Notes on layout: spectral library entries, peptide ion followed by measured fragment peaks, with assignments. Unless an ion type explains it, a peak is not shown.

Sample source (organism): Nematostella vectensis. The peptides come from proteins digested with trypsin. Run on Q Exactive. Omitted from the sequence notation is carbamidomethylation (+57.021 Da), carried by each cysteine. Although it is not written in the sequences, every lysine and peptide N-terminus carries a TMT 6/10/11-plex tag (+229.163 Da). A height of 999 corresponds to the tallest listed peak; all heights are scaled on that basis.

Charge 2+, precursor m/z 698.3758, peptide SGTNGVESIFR
• 1079.544 [211] [y10]
• 1074.558 [165] [b9]
• 961.475 [487] [b8]
• 943.465 [270] [b8-H2O]
• 921.477 [96] [y8]
• 874.443 [368] [b7]
• 807.432 [135] [y7]
• 745.401 [316] [b6]
• 717.406 [138] [a6]
• 646.333 [414] [b5]
• 589.312 [121] [b4]
• 522.302 [436] [y4]
• 475.270 [82] [b3]
• 322.186 [116] [y2]
• 317.201 [192] [b1]
• 305.160 [348] [y2-NH3]
• 289.206 [134] [a1]
• 230.169 [717] [tag ion]
• 175.118 [999] [y1]
• 158.092 [180] [y1-NH3]
• 120.081 [322] [immonium F]
• 112.087 [108] [immonium R-NH3]
• 102.055 [85] [immonium E]
Reliability: 0.99

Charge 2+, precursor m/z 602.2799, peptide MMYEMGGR
• 843.345 [132] [y7]
• 784.354 [325] [b4]
• 712.306 [73] [y6]
• 655.312 [167] [b3]
• 492.250 [150] [b2]
• 420.201 [230] [y4]
• 361.209 [162] [b1]
• 333.214 [90] [a1]
• 272.134 [124] [y3-NH3]
• 230.169 [999] [tag ion]
• 215.113 [85] [y2-NH3]
• 175.118 [293] [y1]
• 158.092 [227] [y1-NH3]
• 112.087 [127] [immonium R-NH3]
• 104.053 [122] [immonium M]
Reliability: 0.99

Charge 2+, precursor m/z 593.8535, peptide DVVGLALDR
• 1012.585 [183] [b8]
• 842.505 [260] [y8]
• 784.474 [283] [b6]
• 743.438 [109] [y7]
• 713.437 [243] [b5]
• 644.370 [105] [y6]
• 600.352 [247] [b4]
• 543.332 [150] [b3]
• 444.264 [171] [b2]
• 416.269 [88] [a2]
• 386.203 [63] [y3-NH3]
• 345.196 [305] [b1]
• 273.118 [146] [y2-NH3]
• 230.169 [339] [tag ion]
• 175.118 [999] [y1]
• 158.092 [107] [y1-NH3]
• 112.087 [92] [immonium R-NH3]
Reliability: 0.99

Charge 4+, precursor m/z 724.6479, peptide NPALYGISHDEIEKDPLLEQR
• 2271.176 [84] [y17]
• 2141.115 [260] [b15]
• 2108.109 [133] [y16]
• 1938.005 [335] [y14]
• 1850.973 [319] [y13]
• 1713.915 [389] [y12]
• 1598.888 [230] [y11]
• 1469.846 [110] [y10]
• 1448.279 [248] [parent^2+]
• 1356.762 [91] [y9]
• 1297.668 [130] [b10]
• 1227.721 [87] [y8]
• 1045.584 [166] [b8]
• 1027.571 [72] [b8-H2O]
• 958.553 [145] [b7]
• 845.468 [688] [b6]
• 788.449 [222] [b5]
• 755.438 [999] [y6]
• 715.419 [58] [internal IEKD]
• 713.859 [91] [b11^2+]
• 625.384 [669] [b4]
• 512.301 [518] [b3]
• 441.264 [88] [b2]
• 344.212 [402] [b1]
• 340.124 [70] [internal SHD]
• 303.176 [385] [y2]
• 253.092 [80] [internal HD]
• 230.169 [195] [tag ion]
• 225.097 [175] [internal SH]
• 197.103 [77] [internal SH-CO]
• 175.118 [228] [y1]
• 136.075 [665] [immonium Y]
• 110.071 [643] [immonium H]
Reliability: 0.99